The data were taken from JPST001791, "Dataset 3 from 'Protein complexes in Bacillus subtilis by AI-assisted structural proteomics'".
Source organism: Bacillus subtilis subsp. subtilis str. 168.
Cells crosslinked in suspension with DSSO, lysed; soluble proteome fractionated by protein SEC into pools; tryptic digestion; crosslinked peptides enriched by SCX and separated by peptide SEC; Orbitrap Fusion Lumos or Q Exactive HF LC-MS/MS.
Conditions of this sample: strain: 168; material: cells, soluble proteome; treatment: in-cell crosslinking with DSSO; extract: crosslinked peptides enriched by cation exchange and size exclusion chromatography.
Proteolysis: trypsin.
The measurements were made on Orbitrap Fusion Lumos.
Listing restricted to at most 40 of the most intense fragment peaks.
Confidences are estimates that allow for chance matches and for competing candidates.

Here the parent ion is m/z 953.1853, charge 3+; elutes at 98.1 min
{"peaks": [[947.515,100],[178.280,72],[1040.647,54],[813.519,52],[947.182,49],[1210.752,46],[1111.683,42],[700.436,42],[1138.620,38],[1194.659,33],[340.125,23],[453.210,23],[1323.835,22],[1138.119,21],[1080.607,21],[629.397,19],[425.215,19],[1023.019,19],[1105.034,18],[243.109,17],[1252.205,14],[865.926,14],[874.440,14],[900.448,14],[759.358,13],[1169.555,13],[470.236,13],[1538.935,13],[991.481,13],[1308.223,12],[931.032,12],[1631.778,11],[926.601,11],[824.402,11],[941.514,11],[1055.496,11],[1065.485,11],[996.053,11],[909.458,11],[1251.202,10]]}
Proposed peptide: QNNLLDGIEGEHDVIVANILAEVILR 0.99
Molecular formula: C125H209N35O41; Mass error: -0.2 ppm; Intensity explained: 74%; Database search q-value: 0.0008; Species: Bacillus subtilis; Observed mass: 2856.534 Da; Order taken from the database: Q1-N2, G7-E9, G10-V14, E22-R26
Fragment ions:
m/z 243.11: b2
m/z 340.13: b3-17
m/z 453.21: b4-17
m/z 470.24: b4
m/z 629.40: y5
m/z 700.44: y6
m/z 813.52: y7
m/z 824.40: b15^2+
m/z 900.45: b17-18^2+
m/z 909.46: b17^2+
m/z 926.60: y8
m/z 931.03: y17^2+
m/z 947.18: precursor-18^3+
m/z 947.52: precursor-17^3+
m/z 1023.02: b19^2+
m/z 1040.65: y9
m/z 1080.61: y20^2+
m/z 1111.68: y10
m/z 1138.12: y21^2+
m/z 1138.62: y21^2+ isotope
m/z 1194.66: y22^2+
m/z 1210.75: y11
m/z 1251.20: y23^2+
m/z 1308.22: y24^2+
m/z 1323.84: y12